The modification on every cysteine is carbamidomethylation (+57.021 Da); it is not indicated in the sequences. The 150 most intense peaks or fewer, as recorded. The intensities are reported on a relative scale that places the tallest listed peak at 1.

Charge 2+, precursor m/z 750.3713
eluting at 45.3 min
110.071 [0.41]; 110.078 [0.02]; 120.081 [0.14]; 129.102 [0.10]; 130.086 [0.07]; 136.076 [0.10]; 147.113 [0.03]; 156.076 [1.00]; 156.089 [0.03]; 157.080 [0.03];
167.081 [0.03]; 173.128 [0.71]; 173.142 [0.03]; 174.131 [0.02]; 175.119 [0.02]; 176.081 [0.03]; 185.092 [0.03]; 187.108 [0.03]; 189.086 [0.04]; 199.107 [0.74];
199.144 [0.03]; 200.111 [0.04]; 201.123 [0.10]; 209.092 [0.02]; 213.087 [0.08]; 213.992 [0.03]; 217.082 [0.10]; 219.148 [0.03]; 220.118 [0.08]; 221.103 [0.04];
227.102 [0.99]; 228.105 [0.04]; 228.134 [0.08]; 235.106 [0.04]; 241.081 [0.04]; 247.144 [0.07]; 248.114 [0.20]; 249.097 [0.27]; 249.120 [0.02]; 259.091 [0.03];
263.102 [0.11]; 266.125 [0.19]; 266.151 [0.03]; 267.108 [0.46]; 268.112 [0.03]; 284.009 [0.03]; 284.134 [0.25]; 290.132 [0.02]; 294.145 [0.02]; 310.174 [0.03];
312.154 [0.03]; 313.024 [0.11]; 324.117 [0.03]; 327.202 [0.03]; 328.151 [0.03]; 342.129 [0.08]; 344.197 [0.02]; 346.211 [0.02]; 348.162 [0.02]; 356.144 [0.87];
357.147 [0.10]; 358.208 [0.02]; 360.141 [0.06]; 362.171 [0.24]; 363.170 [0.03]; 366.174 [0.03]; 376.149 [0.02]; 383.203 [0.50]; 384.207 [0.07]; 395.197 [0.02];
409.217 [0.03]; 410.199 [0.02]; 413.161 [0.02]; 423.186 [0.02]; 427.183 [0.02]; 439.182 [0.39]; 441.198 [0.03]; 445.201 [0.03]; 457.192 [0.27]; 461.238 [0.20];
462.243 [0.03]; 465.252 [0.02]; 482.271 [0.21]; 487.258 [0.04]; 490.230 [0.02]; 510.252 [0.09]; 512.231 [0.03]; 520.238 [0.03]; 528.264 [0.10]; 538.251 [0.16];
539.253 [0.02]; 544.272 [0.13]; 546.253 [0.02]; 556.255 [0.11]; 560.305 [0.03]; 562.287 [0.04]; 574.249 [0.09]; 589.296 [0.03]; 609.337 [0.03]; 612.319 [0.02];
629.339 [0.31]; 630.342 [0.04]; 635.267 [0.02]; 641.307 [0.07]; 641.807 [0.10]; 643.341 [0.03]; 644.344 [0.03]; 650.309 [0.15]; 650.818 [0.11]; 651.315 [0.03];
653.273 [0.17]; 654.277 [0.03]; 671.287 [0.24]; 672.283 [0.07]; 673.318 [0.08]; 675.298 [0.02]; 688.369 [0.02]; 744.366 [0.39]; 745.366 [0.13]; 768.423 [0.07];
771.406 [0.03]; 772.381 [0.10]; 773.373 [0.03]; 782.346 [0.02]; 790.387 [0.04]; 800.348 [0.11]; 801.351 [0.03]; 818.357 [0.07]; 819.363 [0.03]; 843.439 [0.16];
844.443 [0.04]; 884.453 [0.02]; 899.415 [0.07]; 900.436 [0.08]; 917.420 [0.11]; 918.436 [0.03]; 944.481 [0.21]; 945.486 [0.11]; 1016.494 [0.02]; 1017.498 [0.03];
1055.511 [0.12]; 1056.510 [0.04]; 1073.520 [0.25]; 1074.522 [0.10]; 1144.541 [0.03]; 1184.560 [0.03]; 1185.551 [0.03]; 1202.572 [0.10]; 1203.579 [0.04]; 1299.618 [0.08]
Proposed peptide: SLPEETVDFVVQH
Confidence: very high, 99%
Modified residues: none; Calculated mass: 1498.7304 Da; Precursor error: -1.6 ppm; Matched intensity: 71%; Precursor neutral mass: 1498.728 Da; Order taken from the database: S1-L2
Peak assignments: 110.071 [imm(H)]; 120.081 [imm(F)]; 156.076 [y(1)]; 157.080 [y(1) isotope]; 173.128 [a(2)]; 174.131 [a(2) isotope]; 199.107 [int PE-CO]; 199.144 [int VV]; 200.111 [int PE-CO isotope]; 201.123 [b(2)]; 209.092 [int PE-H2O]; 219.148 [int FV-CO]; 227.102 [int PE]; 228.105 [int PE isotope]; 228.134 [int VQ]; 235.106 [int DF-CO]; 241.081 [int EE-H2O]; 247.144 [int FV]; 259.091 [int EE]; 263.102 [int DF]; 266.125 [y(2)-H2O]; 267.108 [y(2)-NH3]; 268.112 [y(2)-NH3 isotope]; 284.134 [y(2)]; 327.202 [int VVQ]; 342.129 [int EET-H2O]; 346.211 [int FVV]; 356.144 [int PEE]; 357.147 [int PEE isotope]; 360.141 [int EET]; 362.171 [int VDF]; 363.170 [int VDF isotope]; 366.174 [y(3)-NH3]; 383.203 [y(3)]; 384.207 [y(3) isotope]; 457.192 [int PEET]; 461.238 [int VDFV]; 462.243 [int VDFV isotope]; 482.271 [y(4)]; 528.264 [y(9)-H2O 2+]; 538.251 [b(5)-H2O]; 539.253 [b(5)-H2O isotope]; 556.255 [b(5)]; 629.339 [y(5)]; 630.342 [y(5) isotope]; 641.307 [y(11)-H2O 2+]; 641.807 [y(11)-H2O 2+ isotope]; 650.309 [y(11) 2+]; 671.287 [int PEETVD]; 744.366 [y(6)]; 745.366 [y(6) isotope]; 843.439 [y(7)]; 844.443 [y(7) isotope]; 944.481 [y(8)]; 945.486 [y(8) isotope]; 1055.511 [y(9)-H2O]; 1056.510 [y(9)-H2O isotope]; 1073.520 [y(9)]; 1074.522 [y(9) isotope]; 1184.560 [y(10)-H2O]; 1202.572 [y(10)]; 1203.579 [y(10) isotope]; 1299.618 [y(11)]

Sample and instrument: The sample was sourced from Homo sapiens. Fragmentation used: HCD.